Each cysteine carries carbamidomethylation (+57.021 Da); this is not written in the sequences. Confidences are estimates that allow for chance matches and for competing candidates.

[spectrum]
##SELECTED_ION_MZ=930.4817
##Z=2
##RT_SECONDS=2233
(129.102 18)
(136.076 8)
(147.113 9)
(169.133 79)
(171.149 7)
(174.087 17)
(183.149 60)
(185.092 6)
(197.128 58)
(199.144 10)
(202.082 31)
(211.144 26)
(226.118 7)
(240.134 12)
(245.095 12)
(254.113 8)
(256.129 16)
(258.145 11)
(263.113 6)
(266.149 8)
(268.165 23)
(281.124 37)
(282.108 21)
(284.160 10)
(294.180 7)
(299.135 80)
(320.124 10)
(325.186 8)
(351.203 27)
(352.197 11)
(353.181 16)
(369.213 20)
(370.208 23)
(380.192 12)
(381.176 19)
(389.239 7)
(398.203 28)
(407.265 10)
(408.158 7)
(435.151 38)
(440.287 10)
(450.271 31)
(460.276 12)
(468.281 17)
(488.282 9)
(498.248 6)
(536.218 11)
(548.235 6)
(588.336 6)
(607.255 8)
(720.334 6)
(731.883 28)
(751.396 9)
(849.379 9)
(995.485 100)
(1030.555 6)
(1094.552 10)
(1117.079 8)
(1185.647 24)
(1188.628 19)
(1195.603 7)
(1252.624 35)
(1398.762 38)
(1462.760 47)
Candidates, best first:
#1 NSPVPIGTVPM(+15.99)YQALEK [very strong]
Chemical formula: C83H134N20O26S | Mass error: -0.6 ppm | Matched intensity: 79% | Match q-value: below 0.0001 | Protein: Phosphomethylpyrimidine synthase (thiC, B6EGV1) | Protein positions: 283-299 | Neutral mass: 1858.949 Da | Order not fixed by the main ion series: N1-S2, P5-I6, P10-M11, L15-E16
Annotation: y8 at 995.485, b3 at 299.135, int PV-CO at 169.133, int PI-CO at 183.149, int PV at 197.128, y13 at 1462.760, y13-CH4SO at 1398.762, b3-H2O at 281.124, y11 at 1252.624, b2 at 202.082, y13++ at 731.883, b4 at 398.203, int PI at 211.144, a4 at 370.208, int PIG at 268.165, b3-NH3 at 282.108, int PIGT at 369.213, b4-NH3 at 381.176, y11-CH4SO at 1188.628, y1-H2O at 129.102, a2 at 174.087, int PIGTV at 468.281, b4-H2O at 380.192, y4 at 460.276, int PM(+15.99) at 245.095, int PM(+15.99)YQ at 536.218, y2-H2O at 258.145, y9 at 1094.552, int SPV at 284.160, int PVPI at 407.265, y1 at 147.113, y6 at 751.396, int PM(+15.99)YQA at 607.255, int SPV-H2O at 266.149, Y immonium at 136.076, y3 at 389.239, int PVP at 294.180, y10 at 1195.603, int PM(+15.99)Y at 408.158, int SP at 185.092, y8++ at 498.248, y9-CH4SO at 1030.555, y5 at 588.336, int PM(+15.99)YQAL at 720.334

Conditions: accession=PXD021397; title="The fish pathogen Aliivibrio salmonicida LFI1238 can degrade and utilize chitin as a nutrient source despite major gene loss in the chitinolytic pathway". The analysed material came from Aliivibrio salmonicida LFI1238. Experimental condition: strain: LFI1238; medium: minimal medium with 1% beta-chitin as sole carbon source; time: mid-exponential phase. Protease for the digest: trypsin. Spectra were acquired by HCD fragmentation; the instrument was Q Exactive.